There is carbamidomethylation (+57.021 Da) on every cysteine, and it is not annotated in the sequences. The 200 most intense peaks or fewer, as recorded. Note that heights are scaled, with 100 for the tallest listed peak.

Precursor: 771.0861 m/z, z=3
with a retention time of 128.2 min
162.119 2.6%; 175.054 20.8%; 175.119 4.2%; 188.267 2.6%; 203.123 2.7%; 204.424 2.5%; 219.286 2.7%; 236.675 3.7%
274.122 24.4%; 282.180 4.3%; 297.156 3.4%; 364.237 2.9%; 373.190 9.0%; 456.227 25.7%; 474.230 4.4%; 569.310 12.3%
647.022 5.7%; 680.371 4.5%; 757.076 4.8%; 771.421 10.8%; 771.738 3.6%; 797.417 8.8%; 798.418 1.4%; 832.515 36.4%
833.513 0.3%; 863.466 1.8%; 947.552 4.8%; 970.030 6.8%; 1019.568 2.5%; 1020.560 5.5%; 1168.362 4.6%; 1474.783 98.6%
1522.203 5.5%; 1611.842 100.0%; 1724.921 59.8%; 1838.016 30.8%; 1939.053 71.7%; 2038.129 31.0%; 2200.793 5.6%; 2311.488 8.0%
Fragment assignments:
y1 +R 175.119
y7 832.515
y13 1474.783
y14 +H 1611.842
y15 +I 1724.921
y16 +L 1838.016
y17 +T 1939.053
y17²⁺ 970.030
y17³⁺ 647.022
y18 +V 2038.129
y18²⁺ 1019.568
b1 +[Carbamyl]-M 175.054
b2 +V 274.122
b3 +V 373.190
y14-H2O²⁺ 797.417
b4-H2O 456.227
b5-H2O 569.310
internal-PIA 282.180
y7 isotope 833.513
Possible peptides: {"[Carbamyl]-MVVTLIHPIAMDDGLRFAIR": "90%"}
Mods: carbamylation on the N-terminus | Matched intensity: 86% | Bond coverage: 9 of 19 | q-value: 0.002

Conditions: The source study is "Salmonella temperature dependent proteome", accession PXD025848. The analysed material came from Salmonella enterica subsp. enterica serovar Typhimurium str. 14028S. Sample conditions: strain: 14028s (NCTC 12023); genotype: wild type; material: whole cell lysate; treatment: growth temperature 20 °C; medium: LB medium. The digestion used trypsin. The instrument was Q Exactive.